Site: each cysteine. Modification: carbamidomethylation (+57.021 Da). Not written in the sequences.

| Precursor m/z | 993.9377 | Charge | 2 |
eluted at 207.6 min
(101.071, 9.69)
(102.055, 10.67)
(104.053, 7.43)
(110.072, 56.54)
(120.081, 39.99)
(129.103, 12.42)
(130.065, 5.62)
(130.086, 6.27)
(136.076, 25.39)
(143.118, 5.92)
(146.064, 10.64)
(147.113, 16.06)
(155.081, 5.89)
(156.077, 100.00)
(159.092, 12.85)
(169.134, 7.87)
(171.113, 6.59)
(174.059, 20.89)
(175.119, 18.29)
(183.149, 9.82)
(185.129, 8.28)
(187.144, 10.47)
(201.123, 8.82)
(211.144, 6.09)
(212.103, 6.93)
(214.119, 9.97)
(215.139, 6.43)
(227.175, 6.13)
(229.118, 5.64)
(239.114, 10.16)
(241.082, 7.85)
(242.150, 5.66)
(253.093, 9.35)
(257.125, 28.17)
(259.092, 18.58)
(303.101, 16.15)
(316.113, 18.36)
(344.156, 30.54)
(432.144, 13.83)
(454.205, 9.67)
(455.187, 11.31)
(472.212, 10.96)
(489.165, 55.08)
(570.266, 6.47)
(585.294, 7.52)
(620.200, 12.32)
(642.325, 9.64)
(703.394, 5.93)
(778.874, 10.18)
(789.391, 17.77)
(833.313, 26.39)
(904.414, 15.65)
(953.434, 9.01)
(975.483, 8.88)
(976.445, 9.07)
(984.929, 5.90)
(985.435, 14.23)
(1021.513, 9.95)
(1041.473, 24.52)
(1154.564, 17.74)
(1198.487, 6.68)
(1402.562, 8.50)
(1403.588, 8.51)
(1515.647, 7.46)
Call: [+42.0106]-MEEGMNVLHDFGIQSTH (high)
Modifications: acetylation on the N-terminus; Molecular formula: C84H127N23O29S2; Error: -0.2 ppm; Explained intensity: 74%; From protein: Glucose-6-phosphatase catalytic subunit 1 (G6PC1, P35575); Protein's organism: Homo sapiens; Order not shown by the fragments: N6-V7
Fragment ions:
mz,ion
101.071,Imm-Q
102.055,Imm-E
104.053,Imm-M
110.072,Imm-H
120.081,Imm-F
143.118,GI-CO internal
146.064,a(1)
156.077,y(1)
171.113,GI internal
174.059,b(1)
214.119,NV internal
239.114,y(2)-H2O
241.082,EE-H2O internal
242.150,IQ internal
253.093,HD internal
257.125,y(2)
259.092,EE internal
303.101,b(2)
316.113,EEG internal
344.156,y(3)
432.144,b(3)
454.205,y(4)-H2O
455.187,y(4)-NH3
472.212,y(4)
489.165,b(4)
585.294,y(5)
620.200,b(5)
642.325,y(6)
789.391,y(7)
833.313,b(7)
904.414,y(8)
984.929,precursor-H2O 2+
985.435,precursor-NH3 2+
1041.473,y(9)
1154.564,y(10)
1198.487,b(10)
1402.562,b(12)
1515.647,b(13)

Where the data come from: The material is from Homo sapiens. Sample conditions: method: Q Exactive, LC-MS/MS. Fragmentation technique: HCD.